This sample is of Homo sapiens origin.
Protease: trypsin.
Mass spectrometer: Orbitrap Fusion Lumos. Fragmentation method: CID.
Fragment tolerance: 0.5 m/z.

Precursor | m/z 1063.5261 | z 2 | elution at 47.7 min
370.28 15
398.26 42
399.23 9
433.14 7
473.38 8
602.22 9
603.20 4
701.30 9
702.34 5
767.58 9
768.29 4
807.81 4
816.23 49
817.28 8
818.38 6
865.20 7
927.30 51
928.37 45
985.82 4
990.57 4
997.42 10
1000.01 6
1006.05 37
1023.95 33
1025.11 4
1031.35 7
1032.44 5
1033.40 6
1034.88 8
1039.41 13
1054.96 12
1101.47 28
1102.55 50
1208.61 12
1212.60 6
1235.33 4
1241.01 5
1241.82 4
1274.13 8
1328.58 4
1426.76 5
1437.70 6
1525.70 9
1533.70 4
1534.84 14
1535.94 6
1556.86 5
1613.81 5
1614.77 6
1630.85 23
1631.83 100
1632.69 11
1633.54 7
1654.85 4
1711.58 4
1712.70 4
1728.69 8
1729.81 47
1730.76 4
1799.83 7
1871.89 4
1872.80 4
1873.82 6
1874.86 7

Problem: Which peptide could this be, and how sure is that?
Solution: (+229.16)-PAPPPQSQS(+79.97)PEVEQLGR
Probability: 95%

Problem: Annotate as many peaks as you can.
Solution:
1631.83,y14
927.30,y8
816.23,y14^2 or y15-H3PO4^2
398.26,b2
1101.47,b9-H3PO4
1630.85,y15-H3PO4
370.28,a2
1534.84,y13
1632.69,y14 M+1
399.23,b2 M+1
602.22,y5
767.58,y14-H3PO4^2 or y13^2
701.30,y6
1728.69,y15
473.38,y4
1799.83,y16
1535.94,y13 M+1
1437.70,y12
1614.77,y14-NH3
1426.76,b12-H3PO4
1613.81,y14-H2O
1533.70,y14-H3PO4
603.20,y5 M+1
1711.58,y15-NH3
1712.70,y15-NH3 M+1

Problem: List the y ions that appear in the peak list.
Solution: y4, y5, y6, y8, y12, y13, y14, y15 and y16.

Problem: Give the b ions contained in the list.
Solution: b2.

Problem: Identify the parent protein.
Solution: Nuclear pore complex protein Nup98-Nup96 (NUP98, P52948), residues 926 to 942.